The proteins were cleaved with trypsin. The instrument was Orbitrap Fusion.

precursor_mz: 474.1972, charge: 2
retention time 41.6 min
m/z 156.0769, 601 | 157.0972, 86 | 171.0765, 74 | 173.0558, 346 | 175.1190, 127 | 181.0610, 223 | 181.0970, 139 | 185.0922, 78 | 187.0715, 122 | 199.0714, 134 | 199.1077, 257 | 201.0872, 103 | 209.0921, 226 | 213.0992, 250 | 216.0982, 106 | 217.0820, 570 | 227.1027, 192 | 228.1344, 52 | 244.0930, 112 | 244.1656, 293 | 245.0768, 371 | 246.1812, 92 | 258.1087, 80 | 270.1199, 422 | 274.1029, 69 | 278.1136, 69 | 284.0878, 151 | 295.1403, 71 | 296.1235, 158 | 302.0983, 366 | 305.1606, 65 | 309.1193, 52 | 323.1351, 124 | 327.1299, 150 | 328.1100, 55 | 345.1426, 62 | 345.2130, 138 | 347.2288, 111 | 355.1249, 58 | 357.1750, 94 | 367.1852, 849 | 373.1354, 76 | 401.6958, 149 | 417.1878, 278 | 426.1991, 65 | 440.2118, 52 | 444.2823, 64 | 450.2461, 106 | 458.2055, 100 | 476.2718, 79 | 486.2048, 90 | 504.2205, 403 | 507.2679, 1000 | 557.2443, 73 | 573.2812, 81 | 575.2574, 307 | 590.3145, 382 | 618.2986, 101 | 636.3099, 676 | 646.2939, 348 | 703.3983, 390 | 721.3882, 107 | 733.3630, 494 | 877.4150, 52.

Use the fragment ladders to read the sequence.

Precursor record: m/z 474.1972 | charge 2+ | neutral mass 946.380 Da.

The y series is read from the C-terminus and starts from water plus a proton (19.018):
y1 156.0769: +137.0591 = H
y2 213.0992: +57.0223 = G
y3 270.1199: +57.0207 = G
y4 417.1878: +147.0679 = F
y5 504.2205: +87.0327 = S
y6 575.2574: +71.0369 = A
y7 646.2939: +71.0365 = A
The gap from the last y ion to the whole peptide (MH+) is 301.09, which corresponds to possibly D + W

b fragments, read from the N-terminus, starting with one proton (1.007):
b2 173.0558: +172.0485 = possibly D + G
b3 302.0983: +129.0425 = E
b4 373.1354: +71.0371 = A

Sequence with mass gaps: (172.0485 Da)EAASFGGH.

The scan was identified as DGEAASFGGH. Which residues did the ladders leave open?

172.0485: DG, 172.048 by calculation
The whole peptide comes to 946.378 Da, against 946.380 measured.

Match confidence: near certain, 99%
Fragment matches: 156.0769 y1; 173.0558 b2; 213.0992 y2; 258.1087 internal GEA; 270.1199 y3; 274.1029 a3; 284.0878 b3-H2O; 302.0983 b3; 345.1426 a4; 355.1249 b4-H2O; 373.1354 b4; 417.1878 y4; 486.2048 y5-H2O; 504.2205 y5; 557.2443 y6-H2O; 575.2574 y6; 646.2939 y7